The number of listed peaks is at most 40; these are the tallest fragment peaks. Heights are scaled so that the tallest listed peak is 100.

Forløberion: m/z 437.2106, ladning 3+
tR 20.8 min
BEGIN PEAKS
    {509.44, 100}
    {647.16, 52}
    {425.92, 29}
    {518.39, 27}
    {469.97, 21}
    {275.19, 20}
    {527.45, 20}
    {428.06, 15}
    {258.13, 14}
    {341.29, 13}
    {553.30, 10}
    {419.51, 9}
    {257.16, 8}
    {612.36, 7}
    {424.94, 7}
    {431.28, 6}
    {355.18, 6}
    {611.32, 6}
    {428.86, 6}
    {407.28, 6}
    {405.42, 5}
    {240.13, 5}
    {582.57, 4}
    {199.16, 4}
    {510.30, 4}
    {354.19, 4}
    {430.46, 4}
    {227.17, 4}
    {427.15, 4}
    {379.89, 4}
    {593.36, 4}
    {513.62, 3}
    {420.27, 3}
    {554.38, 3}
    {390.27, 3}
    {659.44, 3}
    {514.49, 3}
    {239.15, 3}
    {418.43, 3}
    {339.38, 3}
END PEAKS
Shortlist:
* QQDAWKYDQK (0.99)
Modifications: none | Elemental formula: C58H84N16O19 | Monoisotopic mass: 1308.6099 Da | Bond coverage: 6 of 9 | Measured neutral mass: 1308.610 Da
Peak annotations: [(239.15, "b2-H2O"), (240.13, "b2-NH3"), (258.13, "y2-NH3"), (275.19, "y2"), (341.29, "y5++"), (354.19, "b3-H2O"), (355.18, "b3-NH3"), (390.27, "y3"), (469.97, "y7++"), (509.44, "b8-H2O++"), (518.39, "b8++ or y8-H2O++"), (527.45, "y8++"), (553.30, "y4"), (554.38, "y4 isotope")]

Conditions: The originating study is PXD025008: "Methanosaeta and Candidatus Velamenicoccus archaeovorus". Recorded for this sample: run type: fraction series; organism: Methanosaeta and Candidatus Velamenicoccus archaeovorus (enrichment culture); material: cells; medium: methanogenic medium with limonene as carbon source; fraction: gel slice 10. The protease here was trypsin. Acquired on LTQ Orbitrap Velos with CID. Fragment masses are of low resolution, good to about 0.5 m/z.